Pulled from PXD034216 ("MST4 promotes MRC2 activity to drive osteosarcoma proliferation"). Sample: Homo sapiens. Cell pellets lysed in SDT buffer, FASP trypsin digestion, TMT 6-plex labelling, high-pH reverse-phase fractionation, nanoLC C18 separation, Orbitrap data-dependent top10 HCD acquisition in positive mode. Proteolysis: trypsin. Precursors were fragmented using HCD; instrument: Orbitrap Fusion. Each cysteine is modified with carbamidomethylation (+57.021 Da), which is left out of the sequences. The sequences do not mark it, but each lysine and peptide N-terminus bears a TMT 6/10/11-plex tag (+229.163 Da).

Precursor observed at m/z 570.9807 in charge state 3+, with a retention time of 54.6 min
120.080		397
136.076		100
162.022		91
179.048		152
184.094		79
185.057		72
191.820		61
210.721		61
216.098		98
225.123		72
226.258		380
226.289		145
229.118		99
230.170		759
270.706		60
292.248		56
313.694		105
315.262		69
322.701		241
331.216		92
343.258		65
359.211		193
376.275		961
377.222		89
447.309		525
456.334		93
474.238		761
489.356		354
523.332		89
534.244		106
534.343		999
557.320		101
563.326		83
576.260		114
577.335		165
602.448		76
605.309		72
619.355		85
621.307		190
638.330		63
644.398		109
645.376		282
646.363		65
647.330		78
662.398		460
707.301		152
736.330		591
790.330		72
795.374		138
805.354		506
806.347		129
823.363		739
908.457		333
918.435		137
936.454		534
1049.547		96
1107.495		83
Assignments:
376.275  y1 +K
447.309  y2 +A
534.343  y3 +S
662.398  y4 +Q
619.355  y9++
359.211  b1 +E
474.238  b2 +D
621.307  b3 +F
736.330  b4 +D
823.363  b5 +S
936.454  b6 +L
1049.547  b7 +L
644.398  y4-H2O
645.376  y4-NH3
322.701  y4-H2O++
805.354  b5-H2O
918.435  b6-H2O
331.216  a1
795.374  a5
908.457  a6
216.098  int. QS
120.080  Imm-F
230.170  whole tag
Leading candidate: EDFDSLLQSAK
Certainty: secure, 99%
Mods: only the fixed ones
Molecular formula: C70[13C]8H125N15[15N]2O25
Theoretical neutral mass: 1709.9242 Da
Cleavages seen: 10 of 10
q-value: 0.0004
Protein: Amino acid transporter heavy chain SLC3A2 (SLC3A2, P08195)
Position in protein: 288-298
Measured neutral mass: 1709.920 Da